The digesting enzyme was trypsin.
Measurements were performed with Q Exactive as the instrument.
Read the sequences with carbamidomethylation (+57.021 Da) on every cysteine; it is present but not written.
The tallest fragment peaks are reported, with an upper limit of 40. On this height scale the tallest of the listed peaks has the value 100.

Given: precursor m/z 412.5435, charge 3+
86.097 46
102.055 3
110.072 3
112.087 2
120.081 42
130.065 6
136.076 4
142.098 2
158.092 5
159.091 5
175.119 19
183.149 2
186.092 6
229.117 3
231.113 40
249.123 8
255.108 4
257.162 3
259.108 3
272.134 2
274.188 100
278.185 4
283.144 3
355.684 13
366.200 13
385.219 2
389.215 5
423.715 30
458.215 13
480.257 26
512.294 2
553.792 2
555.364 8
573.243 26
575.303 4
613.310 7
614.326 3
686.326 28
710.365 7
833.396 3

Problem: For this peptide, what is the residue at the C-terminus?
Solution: Arginine, symbol R.

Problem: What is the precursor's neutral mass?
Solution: Taking the proton mass 1.00728 off the m/z and then multiplying by 3 gives 1234.609 Da.

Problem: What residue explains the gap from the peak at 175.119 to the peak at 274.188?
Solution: A residue mass of 99.068, that of valine (V), matches the observed gap of 99.069.

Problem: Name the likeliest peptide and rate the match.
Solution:
1. EFLDRWDVR, 99%

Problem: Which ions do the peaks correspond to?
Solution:
175.119 y1
274.188 y2
389.215 y3
366.200 y5++
423.715 y6++
480.257 y7++
553.792 y8++
158.092 y1-NH3
257.162 y2-NH3
259.108 b2-H2O
102.055 a1
249.123 a2
229.117 internal LD
272.134 internal DR
385.219 internal LDR
458.215 internal DRW
573.243 internal DRWD
86.097 imm(L/I)
112.087 imm(R-NH3)
120.081 imm(F)
159.091 imm(W)

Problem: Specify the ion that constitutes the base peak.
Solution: The peak at m/z 274.188 is the ion y2, which here means the last 2 residues (VR), charge 1+.

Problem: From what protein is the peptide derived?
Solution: Dihydroxy-acid dehydratase (ilvD, Q0RAS3), residues 347 to 355.

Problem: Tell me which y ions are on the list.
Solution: y1, y2, y3, y5, y6, y7 and y8.